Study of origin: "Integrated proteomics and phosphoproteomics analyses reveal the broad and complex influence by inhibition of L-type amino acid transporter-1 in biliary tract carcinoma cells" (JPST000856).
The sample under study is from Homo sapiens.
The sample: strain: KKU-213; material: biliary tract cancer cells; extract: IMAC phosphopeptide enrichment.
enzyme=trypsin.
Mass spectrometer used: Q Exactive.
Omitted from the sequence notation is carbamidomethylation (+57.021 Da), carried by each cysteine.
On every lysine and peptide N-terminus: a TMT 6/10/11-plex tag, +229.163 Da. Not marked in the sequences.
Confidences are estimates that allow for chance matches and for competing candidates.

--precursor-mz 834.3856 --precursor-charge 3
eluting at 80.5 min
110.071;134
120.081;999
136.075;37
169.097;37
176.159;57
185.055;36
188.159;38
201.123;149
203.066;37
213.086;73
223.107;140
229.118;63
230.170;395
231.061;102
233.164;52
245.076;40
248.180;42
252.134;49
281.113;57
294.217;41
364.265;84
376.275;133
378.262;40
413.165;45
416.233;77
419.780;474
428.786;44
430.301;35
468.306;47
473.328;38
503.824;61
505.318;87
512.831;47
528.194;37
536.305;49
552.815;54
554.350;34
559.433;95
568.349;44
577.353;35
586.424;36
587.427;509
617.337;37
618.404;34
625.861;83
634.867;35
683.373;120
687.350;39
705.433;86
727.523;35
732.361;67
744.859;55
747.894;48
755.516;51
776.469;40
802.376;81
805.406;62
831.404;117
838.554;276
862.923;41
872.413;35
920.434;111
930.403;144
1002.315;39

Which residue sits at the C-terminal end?
Glycine, symbol G.

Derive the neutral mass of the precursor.
Subtract 1.00728 from the m/z and multiply the result by 3: 2500.135 Da.

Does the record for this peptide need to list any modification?
Yes, it has phosphorylation on T4.

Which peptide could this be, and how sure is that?
1. KPAT[Phospho]PAEDDEDDDIDLFG (99%)

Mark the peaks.
120.081 Imm-F, 169.097 internal PA, 201.123 internal DI-CO, 203.066 internal DD-CO, 223.107 y2, 229.118 internal DI, 230.170 intact tag, 231.061 internal DD, 245.076 internal ED, 294.217 b1 2+, 378.262 b3 2+, 413.165 internal PAED, 419.780 b4-H3PO4 2+, 468.306 b5-H3PO4 2+, 503.824 b6-H3PO4 2+, 528.194 internal PAEDD, 552.815 b6 2+, 559.433 a1, 568.349 b7-H3PO4 2+, 587.427 b1, 617.337 b7 2+, 625.861 b8-H3PO4 2+, 683.373 b9-H3PO4 2+, 727.523 a3, 732.361 b9 2+, 747.894 b10-H3PO4 2+, 755.516 b3, 805.406 b11-H3PO4 2+, 838.554 b4-H3PO4, 862.923 b12-H3PO4 2+, 920.434 b13-H3PO4 2+

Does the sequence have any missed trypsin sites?
No missed cleavages.

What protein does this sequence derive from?
Elongation factor 1-delta (EEF1D, P29692), residues 144 to 161.

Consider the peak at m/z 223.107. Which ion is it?
m/z: 223.107 | Ion: y2 | Description: the last 2 residues (FG), charge 1+